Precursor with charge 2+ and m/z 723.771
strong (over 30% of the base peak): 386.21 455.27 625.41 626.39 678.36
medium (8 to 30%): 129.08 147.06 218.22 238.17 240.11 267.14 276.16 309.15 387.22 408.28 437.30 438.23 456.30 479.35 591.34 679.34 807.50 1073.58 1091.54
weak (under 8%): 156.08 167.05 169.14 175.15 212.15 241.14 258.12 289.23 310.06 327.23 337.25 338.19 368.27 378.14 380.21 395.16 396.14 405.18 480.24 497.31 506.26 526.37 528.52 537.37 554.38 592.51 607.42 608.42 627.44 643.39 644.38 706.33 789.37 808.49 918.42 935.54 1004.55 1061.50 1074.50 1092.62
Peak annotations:
y1 +R 175.15
y2 +T 276.16
y3 +E 405.18
y5 +GE 591.34
y6 +S 678.36
y7 +E 807.50
y8 +Q 935.54
y7-H2O 789.37
y8-NH3 918.42
y9-H2O 1004.55
y10-H3PO4 1091.54
b2-H2O 240.11
b3-H3PO4 327.23
b3-NH3 408.28
b10-H3PO4 1073.58
y5 iso1 592.51
y6 iso1 679.34
y7 iso1 808.49
b10-H3PO4 iso1 1074.50
y10-H3PO4 iso1 1092.62
Leading candidate: EQS[+79.9663]SQESGEETR 0.55 / EQSS[+79.9663]QESGEETR 0.45
The site of the modification is ambiguous.
Protein: Secretogranin-1 (Chgb, P16014) | Neutral mass: 1445.527 Da

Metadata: The biological material was derived from Mus musculus. Recorded on Orbitrap Fusion Lumos. Fragment m/z values are accurate only to about 0.5.